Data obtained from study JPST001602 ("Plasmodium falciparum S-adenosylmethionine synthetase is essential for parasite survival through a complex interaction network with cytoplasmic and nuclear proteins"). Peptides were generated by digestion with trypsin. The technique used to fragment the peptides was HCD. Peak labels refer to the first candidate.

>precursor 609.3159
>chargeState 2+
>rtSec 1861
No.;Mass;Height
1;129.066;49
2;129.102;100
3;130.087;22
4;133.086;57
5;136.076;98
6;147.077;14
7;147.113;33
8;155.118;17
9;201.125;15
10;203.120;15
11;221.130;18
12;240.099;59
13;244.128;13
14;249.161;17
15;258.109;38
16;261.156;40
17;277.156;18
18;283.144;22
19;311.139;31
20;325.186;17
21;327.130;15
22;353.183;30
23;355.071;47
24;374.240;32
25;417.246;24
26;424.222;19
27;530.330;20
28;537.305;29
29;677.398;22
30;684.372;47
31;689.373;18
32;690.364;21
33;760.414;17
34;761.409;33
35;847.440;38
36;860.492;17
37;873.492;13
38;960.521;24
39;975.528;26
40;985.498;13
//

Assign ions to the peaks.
[(147.11, "y1"), (261.16, "y2"), (374.24, "y3"), (537.31, "y4"), (684.37, "y5"), (847.44, "y6"), (424.22, "y6(2+)"), (960.52, "y7"), (258.11, "b2"), (129.10, "y1-18"), (130.09, "y1-17"), (244.13, "y2-17"), (240.10, "b2-18"), (353.18, "b3-18"), (249.16, "internal LY-28"), (277.16, "internal LY"), (283.14, "internal YF-28"), (311.14, "internal YF"), (136.08, "immonium Y")]

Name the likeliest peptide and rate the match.
EQLYFYLNK (99%)

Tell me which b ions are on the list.
b2.

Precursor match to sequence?
The theoretical m/z is 609.3137, which gives an error of +3.6 ppm.

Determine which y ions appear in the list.
y1, y2, y3, y4, y5, y6 and y7.